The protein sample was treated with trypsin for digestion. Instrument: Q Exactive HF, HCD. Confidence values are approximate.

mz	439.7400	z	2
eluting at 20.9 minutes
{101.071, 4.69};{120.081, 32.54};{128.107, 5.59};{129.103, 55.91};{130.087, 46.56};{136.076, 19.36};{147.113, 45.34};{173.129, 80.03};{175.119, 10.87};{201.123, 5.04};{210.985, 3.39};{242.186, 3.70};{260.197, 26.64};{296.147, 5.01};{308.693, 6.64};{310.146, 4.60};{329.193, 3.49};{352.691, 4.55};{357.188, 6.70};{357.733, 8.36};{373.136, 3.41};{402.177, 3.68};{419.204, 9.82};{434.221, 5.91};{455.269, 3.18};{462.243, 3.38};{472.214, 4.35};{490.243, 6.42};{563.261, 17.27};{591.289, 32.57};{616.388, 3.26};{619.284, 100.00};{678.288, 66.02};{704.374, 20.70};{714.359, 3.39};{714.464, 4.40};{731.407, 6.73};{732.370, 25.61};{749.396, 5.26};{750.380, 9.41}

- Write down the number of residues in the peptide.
  Residues: 7.

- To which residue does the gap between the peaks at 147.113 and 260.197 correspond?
  The distance between the peaks is 113.084, which fits the residue mass of leucine or isoleucine (L/I), 113.084.

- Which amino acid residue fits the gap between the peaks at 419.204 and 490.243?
  The distance between the peaks is 71.039, which fits the residue mass of alanine (A), 71.037.

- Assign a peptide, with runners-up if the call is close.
  - FDRAELK	99%

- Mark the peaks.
    147.113 y1+
  260.197 y2+
  308.693 y5++
  731.407 y6+
  419.204 b3+
  490.243 b4+
  619.284 b5+
  310.146 b5++
  732.370 b6+
  129.103 y1-H2O+
  130.087 y1-NH3+
  242.186 y2-H2O+
  402.177 b3-NH3+
  714.359 b6-H2O+
  462.243 a4+
  591.289 a5+
  704.374 a6+
  357.188 internal RAE
  472.214 internal DRAE
  120.081 imm. F

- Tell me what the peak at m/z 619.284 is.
  The m/z 619.284 peak is b5+, meaning the first 5 residues (FDRAE), charge 1+.

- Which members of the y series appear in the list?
  y1, y2, y5 and y6.

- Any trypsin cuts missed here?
  Cleavage was missed after R3, for a total of 1.